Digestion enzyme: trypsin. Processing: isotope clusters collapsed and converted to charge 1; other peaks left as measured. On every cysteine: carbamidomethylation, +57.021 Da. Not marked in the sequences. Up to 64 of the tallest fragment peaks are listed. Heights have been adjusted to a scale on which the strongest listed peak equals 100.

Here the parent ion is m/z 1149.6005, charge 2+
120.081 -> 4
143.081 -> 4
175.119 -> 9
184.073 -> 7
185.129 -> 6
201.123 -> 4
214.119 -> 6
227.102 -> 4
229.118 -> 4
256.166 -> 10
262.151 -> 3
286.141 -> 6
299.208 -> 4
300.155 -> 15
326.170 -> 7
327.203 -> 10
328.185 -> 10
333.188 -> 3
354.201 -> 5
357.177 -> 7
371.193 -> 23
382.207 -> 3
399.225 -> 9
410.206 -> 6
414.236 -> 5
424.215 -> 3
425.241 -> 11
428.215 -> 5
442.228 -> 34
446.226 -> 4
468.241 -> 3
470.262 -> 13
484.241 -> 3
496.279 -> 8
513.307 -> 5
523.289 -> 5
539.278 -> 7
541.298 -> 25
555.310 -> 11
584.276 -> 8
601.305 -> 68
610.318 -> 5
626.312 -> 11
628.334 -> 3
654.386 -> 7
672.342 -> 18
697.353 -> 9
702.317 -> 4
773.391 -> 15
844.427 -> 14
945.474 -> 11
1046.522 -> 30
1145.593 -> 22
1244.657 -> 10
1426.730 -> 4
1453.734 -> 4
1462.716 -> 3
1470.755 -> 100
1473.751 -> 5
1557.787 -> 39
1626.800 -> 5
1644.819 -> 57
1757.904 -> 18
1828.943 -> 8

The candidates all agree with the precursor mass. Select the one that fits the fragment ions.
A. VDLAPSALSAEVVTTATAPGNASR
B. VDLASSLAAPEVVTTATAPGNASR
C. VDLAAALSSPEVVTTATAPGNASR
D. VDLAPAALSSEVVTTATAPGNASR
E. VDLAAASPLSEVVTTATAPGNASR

Which one? C, VDLAAALSSPEVVTTATAPGNASR.

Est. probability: 99%
Matched peaks:
175.119 → y1+
262.151 → y2+
333.188 → y3+
601.305 → y6+
672.342 → y7+
773.391 → y8+
844.427 → y9+
945.474 → y10+
1046.522 → y11+
1145.593 → y12+
1244.657 → y13+
1470.755 → y15+
1557.787 → y16+
1644.819 → y17+
1757.904 → y18+
1828.943 → y19+
328.185 → b3+
399.225 → b4+
470.262 → b5+
541.298 → b6+
654.386 → b7+
584.276 → y6-NH3+
1453.734 → y15-NH3+
1626.800 → y17-H2O+
523.289 → b6-H2O+
513.307 → a6+
143.081 → internal AA
185.129 → internal LA
201.123 → internal LS
214.119 → internal AAA
227.102 → internal PE
229.118 → internal DL
256.166 → internal LAA
300.155 → internal DLA
326.170 → internal PEV
327.203 → internal LAAA
371.193 → internal DLAA
425.241 → internal PEVV